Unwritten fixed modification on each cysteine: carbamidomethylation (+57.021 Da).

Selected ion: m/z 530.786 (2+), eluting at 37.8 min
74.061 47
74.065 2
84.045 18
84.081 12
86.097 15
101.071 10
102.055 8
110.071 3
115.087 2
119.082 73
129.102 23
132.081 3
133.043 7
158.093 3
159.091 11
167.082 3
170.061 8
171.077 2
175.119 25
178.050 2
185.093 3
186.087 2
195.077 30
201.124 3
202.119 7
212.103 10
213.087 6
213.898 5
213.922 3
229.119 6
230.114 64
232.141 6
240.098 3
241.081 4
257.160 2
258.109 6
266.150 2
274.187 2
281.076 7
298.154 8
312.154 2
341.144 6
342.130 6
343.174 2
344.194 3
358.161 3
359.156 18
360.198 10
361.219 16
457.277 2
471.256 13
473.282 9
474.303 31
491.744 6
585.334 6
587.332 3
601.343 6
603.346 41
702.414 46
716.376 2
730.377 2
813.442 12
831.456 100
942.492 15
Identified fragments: y1 = 175.119, y2 = 274.187, y3 = 361.219, y4 = 474.303, y5 = 603.346, y6 = 702.414, y7 = 831.456, b2 = 230.114, b3 = 359.156, y1-NH3 = 158.093, y2-NH3 = 257.160, y3-NH3 = 344.194, y4-NH3 = 457.277, y5-H2O = 585.334, y7-H2O = 813.442, y8-NH3 = 942.492, y8-H2O^2+ = 471.256, b2-H2O = 212.103, b2-NH3 = 213.087, b3-H2O = 341.144, b3-NH3 = 342.130, a1 = 74.061, a2 = 202.119, internal LS = 201.124, internal EV = 229.119, internal QE-H2O = 240.098, internal QE = 258.109, internal EVE = 358.161, E-H2O immonium = 84.045, L/I immonium = 86.097, Q immonium = 101.071, E immonium = 102.055
Peptide call: TQEVELSVR
P(correct): 0.50
Runners-up: TQEVEISVR, 0.50
Mass alone cannot separate the I and L versions.

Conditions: Species of origin: Dreissena polymorpha. The proteins were cleaved with trypsin. Instrument used: Q Exactive HF.